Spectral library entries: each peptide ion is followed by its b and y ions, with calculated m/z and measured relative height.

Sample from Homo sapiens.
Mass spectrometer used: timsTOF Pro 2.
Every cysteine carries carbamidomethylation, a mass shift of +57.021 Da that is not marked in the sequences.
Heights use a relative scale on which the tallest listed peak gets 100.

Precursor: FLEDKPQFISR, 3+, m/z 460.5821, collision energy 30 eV
m=261.160 h=21 "b2"
m=262.151 h=33 "y2"
m=374.211 h=23 "y6 2+"
m=375.235 h=16 "y3"
m=390.202 h=20 "b3"
m=438.259 h=16 "y7 2+"
m=495.772 h=22 "y8 2+"
m=522.303 h=35 "y4"
m=560.293 h=43 "y9 2+"
m=616.835 h=17 "y10 2+"
m=633.324 h=22 "b5"
m=650.362 h=33 "y5"
m=730.377 h=15 "b6"
m=747.415 h=100 "y6"
m=858.436 h=11 "b7"
m=875.510 h=15 "y7"
m=990.537 h=12 "y8"

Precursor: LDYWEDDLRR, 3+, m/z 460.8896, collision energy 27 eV
m=402.204 h=71 "y6 2+"
m=444.304 h=55 "y3"
m=495.244 h=86 "y7 2+"
m=576.775 h=100 "y8 2+"
m=634.289 h=54 "y9 2+"
m=674.358 h=39 "y5"
m=803.401 h=31 "y6"
m=989.480 h=39 "y7"

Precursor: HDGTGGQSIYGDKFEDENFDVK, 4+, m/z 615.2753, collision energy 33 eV
m=246.181 h=90 "y2"
m=253.093 h=20 "b2"
m=361.208 h=32 "y3"
m=370.652 h=35 "b8 2+"
m=411.162 h=46 "b4"
m=468.184 h=28 "b5"
m=508.277 h=20 "y4"
m=525.205 h=52 "b6"
m=622.320 h=32 "y5"
m=635.801 h=58 "y10 2+"
m=653.264 h=100 "b7"
m=693.315 h=13 "y11 2+"
m=721.825 h=55 "y12 2+"
m=740.296 h=80 "b8"
m=751.362 h=78 "y6"
m=803.357 h=88 "y13 2+"
m=853.380 h=19 "b9"
m=854.366 h=50 "b16 2+"
m=859.899 h=47 "y14 2+"
m=866.389 h=31 "y7"
m=903.415 h=33 "y15 2+"
m=967.444 h=28 "y16 2+"
m=975.909 h=27 "b18 2+"
m=995.432 h=38 "y8"
m=1142.500 h=45 "y9"
m=1188.492 h=18 "b12"
m=1270.595 h=34 "y10"
m=1442.643 h=8 "y12"

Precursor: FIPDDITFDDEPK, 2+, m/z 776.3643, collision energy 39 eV
m=244.166 h=96 "y2"
m=488.235 h=100 "y4"
m=588.266 h=62 "b5"
m=603.262 h=65 "y5"
m=701.350 h=84 "b6"
m=750.330 h=58 "y6"
m=851.378 h=83 "y7"
m=964.462 h=46 "y8"
m=1079.489 h=58 "y9"
m=1194.516 h=90 "y10"
m=1291.569 h=65 "y11"

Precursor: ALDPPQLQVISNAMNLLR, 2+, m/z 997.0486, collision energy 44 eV
m=515.330 h=89 "y4"
m=622.320 h=63 "b6"
m=717.408 h=52 "y6"
m=735.404 h=81 "b7"
m=918.483 h=43 "y8"
m=1031.567 h=100 "y9"
m=1130.635 h=84 "y10"

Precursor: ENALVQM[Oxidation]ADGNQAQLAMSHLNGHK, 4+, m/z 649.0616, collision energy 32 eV
m=315.130 h=41 "b3"
m=428.214 h=100 "b4"
m=455.236 h=53 "y4"
m=497.748 h=58 "y9 2+"
m=527.282 h=33 "b5"
m=554.290 h=79 "y10 2+"
m=568.320 h=49 "y5"
m=618.319 h=39 "y11 2+"
m=653.838 h=73 "y12 2+"
m=655.341 h=55 "b6"
m=705.379 h=45 "y6"
m=717.867 h=81 "y13 2+"
m=774.889 h=45 "y14 2+"
m=792.411 h=62 "y7"
m=802.376 h=40 "b7"
m=803.399 h=42 "y15 2+"
m=896.431 h=52 "y17 2+"
m=923.452 h=48 "y8"
m=969.949 h=66 "y18 2+"
m=994.489 h=31 "y9"
m=1033.978 h=43 "y19 2+"
m=1107.573 h=29 "y10"

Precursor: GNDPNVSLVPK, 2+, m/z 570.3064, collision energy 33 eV
m=244.166 h=76 "y2"
m=287.099 h=21 "b3"
m=343.234 h=73 "y3"
m=543.350 h=100 "y5"
m=597.263 h=54 "b6"
m=642.419 h=53 "y6"
m=756.461 h=61 "y7"
m=797.379 h=59 "b8"
m=853.514 h=43 "y8"
m=896.447 h=95 "b9"
m=968.541 h=86 "y9"

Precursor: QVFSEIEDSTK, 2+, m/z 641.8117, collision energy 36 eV
m=248.160 h=84 "y2"
m=335.193 h=52 "y3"
m=375.203 h=39 "b3"
m=450.219 h=49 "y4"
m=462.235 h=41 "b4"
m=579.262 h=41 "y5"
m=692.346 h=100 "y6"
m=704.361 h=47 "b6"
m=821.389 h=67 "y7"
m=908.421 h=41 "y8"
m=1055.489 h=39 "y9"

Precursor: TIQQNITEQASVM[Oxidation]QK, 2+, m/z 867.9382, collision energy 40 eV
m=275.171 h=92 "y2"
m=422.207 h=98 "y3"
m=521.275 h=77 "y4"
m=585.299 h=82 "b5"
m=608.307 h=100 "y5"
m=679.344 h=58 "y6"
m=698.383 h=63 "b6"
m=807.403 h=31 "y7"
m=936.445 h=27 "y8"
m=1037.493 h=39 "y9"
m=1150.577 h=64 "y10"
m=1264.620 h=55 "y11"

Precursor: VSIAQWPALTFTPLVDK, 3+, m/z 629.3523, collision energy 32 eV
m=300.192 h=93 "b3"
m=672.393 h=77 "y6"
m=685.367 h=100 "b6"
m=819.461 h=83 "y7"
m=853.457 h=66 "b8"
m=1104.630 h=74 "y10"